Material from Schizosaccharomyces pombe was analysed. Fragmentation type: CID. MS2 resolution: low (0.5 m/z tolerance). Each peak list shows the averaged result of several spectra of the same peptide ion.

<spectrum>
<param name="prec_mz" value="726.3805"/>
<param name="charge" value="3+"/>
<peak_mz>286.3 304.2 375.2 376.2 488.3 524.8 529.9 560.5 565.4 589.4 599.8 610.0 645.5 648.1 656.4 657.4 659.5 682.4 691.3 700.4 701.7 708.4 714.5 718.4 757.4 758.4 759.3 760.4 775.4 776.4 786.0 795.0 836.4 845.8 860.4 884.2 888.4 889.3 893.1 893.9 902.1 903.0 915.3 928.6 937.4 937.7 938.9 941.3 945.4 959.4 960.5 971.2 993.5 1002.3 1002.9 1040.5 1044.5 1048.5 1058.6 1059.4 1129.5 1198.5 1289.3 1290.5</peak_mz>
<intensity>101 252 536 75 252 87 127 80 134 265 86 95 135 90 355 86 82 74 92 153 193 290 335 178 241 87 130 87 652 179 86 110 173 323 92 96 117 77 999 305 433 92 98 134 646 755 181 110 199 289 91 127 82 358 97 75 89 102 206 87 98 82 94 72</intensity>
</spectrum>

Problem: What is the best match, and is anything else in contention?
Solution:
1. FALEQGLTVVAC(+57.02)IGETLAER - very high, 99%

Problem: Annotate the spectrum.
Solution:
b17-H2O^2: 893.1
b18^2: 937.7
y7: 775.4
y3: 375.2
b17^2: 902.1
b19^2: 1002.3
b16^2: 845.8
b9: 959.4
y5 or b5: 589.4
y2: 304.2
y4: 488.3
y7-H2O or y14-H2O^2: 757.4
b10: 1058.6
y7 iso1: 776.4
y6: 718.4
b16-H2O^2: 836.4
y6-H2O: 700.4
b12^2: 645.5
b18-H2O^2: 928.6
b11^2: 565.4
b7: 759.3
y18-H2O^2: 971.2
b10^2: 529.9
y8: 888.4
y15^2 or b15^2: 795.0
y9: 1048.5
b11: 1129.5
y11^2: 610.0
b8: 860.4
b9 iso1: 960.5
b10 iso1: 1059.4
y9^2: 524.8
b15-H2O^2 or y15-H2O^2: 786.0
y12^2: 659.5
y10^2: 560.5
y8 iso1: 889.3
b10-H2O: 1040.5
y3 iso1: 376.2

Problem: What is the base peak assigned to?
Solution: The peak at m/z 893.1 comes from b17-H2O^2, that is, the first 17 residues (FALEQGLTVVACIGETL), charge 2+ after loss of water.

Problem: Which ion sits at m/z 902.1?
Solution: That's b17^2 at m/z 902.1, in other words the first 17 residues (FALEQGLTVVACIGETL), charge 2+.

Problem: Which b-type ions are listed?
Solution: b7, b8, b9, b10, b11, b12, b16, b17, b18 and b19.